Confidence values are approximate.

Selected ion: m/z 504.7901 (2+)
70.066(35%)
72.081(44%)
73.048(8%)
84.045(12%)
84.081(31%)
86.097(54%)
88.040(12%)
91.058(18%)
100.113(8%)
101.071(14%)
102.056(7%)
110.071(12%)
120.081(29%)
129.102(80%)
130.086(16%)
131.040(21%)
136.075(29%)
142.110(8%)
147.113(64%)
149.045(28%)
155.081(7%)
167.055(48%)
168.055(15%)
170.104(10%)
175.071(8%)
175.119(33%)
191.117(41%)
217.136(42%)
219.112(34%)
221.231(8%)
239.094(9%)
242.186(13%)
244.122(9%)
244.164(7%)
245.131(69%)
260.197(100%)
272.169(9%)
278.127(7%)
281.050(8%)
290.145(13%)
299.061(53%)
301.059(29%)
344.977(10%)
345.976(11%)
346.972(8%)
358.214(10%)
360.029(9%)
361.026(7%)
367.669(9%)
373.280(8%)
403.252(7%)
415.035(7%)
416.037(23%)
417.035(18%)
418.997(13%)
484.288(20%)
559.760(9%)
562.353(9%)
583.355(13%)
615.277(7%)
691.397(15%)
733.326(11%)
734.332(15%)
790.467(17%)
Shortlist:
1. AFVESSKLK | 99%
Modifications: none; Formula: C46H77N11O14; Calculated mass: 1007.5651 Da; Precursor error: +0.5 ppm; Explained intensity: 42%; Bonds covered: 5 of 8; Precursor neutral mass: 1007.566 Da; Order not fixed by the main ion series: A1-F2, S5-K7
Assigned peaks: 147.11: y1 | 260.20: y2 | 562.35: y5 | 691.40: y6 | 790.47: y7 | 219.11: b2 | 129.10: y1-H2O | 130.09: y1-NH3 | 242.19: y2-H2O | 191.12: a2 | 72.08: immonium V | 84.05: immonium E-H2O | 84.08: immonium K-NH3 | 86.10: immonium L/I | 102.06: immonium E | 120.08: immonium F

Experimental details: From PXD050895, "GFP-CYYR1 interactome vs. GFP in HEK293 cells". This one is from Homo sapiens. The study asks which proteins interact with the previously uncharacterised protein CYYR1. HEK293 cells were transfected with GFP-CYYR1 or GFP alone, and lysates were purified on GFP-Trap resin and compared by label-free quantitative proteomics, with five biological replicates per condition. enzyme=trypsin. The spectra come from Q Exactive HF-X, and fragmentation was by HCD.